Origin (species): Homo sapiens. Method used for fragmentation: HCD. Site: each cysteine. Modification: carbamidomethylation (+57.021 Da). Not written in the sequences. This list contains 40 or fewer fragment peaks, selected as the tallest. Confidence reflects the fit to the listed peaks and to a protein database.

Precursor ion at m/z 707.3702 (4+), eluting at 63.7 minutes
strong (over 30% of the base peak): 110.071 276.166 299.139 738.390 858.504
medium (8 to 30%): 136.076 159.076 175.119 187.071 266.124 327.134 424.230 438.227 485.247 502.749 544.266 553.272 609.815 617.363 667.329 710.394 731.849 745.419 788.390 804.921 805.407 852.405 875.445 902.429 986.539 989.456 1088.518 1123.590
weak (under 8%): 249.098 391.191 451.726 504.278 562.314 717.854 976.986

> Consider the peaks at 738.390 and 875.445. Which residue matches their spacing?
Here the gap is 137.055, a match for histidine (H) with its residue mass of 137.059.

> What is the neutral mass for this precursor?
Mass (neutral) 2825.452 Da, computed as (m/z − 1.00728) × 4.

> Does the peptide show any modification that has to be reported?
Yes, deamidation on N13.

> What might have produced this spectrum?
DAAARPGVHETLN(+0.98)EIQHQLQLLDTR
Probability: 99%

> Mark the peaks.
[(175.119, "y1"), (276.166, "y2"), (391.191, "y3"), (504.278, "y4"), (617.363, "y5"), (745.419, "y6"), (858.504, "y7"), (562.314, "y9 2+"), (804.921, "y13 2+"), (187.071, "b2"), (485.247, "b5"), (738.390, "b8"), (875.445, "b9"), (438.227, "b9 2+"), (502.749, "b10 2+"), (553.272, "b11 2+"), (609.815, "b12 2+"), (667.329, "b13 2+"), (731.849, "b14 2+"), (788.390, "b15 2+"), (1088.518, "b11-NH3"), (544.266, "b11-H2O 2+"), (159.076, "a2"), (710.394, "a8"), (266.124, "int QH"), (110.071, "H immonium")]

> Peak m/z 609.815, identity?
The peak at m/z 609.815 is assigned to b12 2+, which represents the first 12 residues (DAAARPGVHETL), charge 2+.

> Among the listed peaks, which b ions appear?
b2, b5, b8, b9, b10, b11, b12, b13, b14 and b15.

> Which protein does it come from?
EMILIN-1 (EMILIN1, Q9Y6C2), residues 226 to 250.